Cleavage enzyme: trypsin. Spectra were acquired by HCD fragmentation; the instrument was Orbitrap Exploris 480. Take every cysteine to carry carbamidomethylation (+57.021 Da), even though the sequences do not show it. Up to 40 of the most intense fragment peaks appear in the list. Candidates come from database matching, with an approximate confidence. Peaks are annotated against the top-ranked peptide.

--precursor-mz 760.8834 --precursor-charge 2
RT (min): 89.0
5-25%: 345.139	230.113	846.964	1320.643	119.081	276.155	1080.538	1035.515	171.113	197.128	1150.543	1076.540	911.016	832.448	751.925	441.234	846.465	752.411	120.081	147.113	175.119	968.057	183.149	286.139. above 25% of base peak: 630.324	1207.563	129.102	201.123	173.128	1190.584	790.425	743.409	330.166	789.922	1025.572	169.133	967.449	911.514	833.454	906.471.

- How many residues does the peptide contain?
  13 residues in total.

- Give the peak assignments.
  y5 630.324; y10 1207.563; y1-18 129.102; b2 201.123; a2 173.128; y6 743.409; y7 906.471; y11 1320.643; y2 276.155; y8 1035.515; internal-IG 171.113; y9 1150.543; y1 147.113; internal-IGD 286.139

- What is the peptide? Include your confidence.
    SLIGDEYLPAWEK, very strong, 99%

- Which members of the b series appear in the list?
  b2.

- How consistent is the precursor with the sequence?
  Against the calculated m/z of 760.8852, the error is -2.4 ppm.

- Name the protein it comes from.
  Na(+)-translocating NADH-quinone reductase subunit F (nqrF, A0A139L7E4, Bacteroides intestinalis), residues 186 to 198 (other genes whose proteins hold it: 1).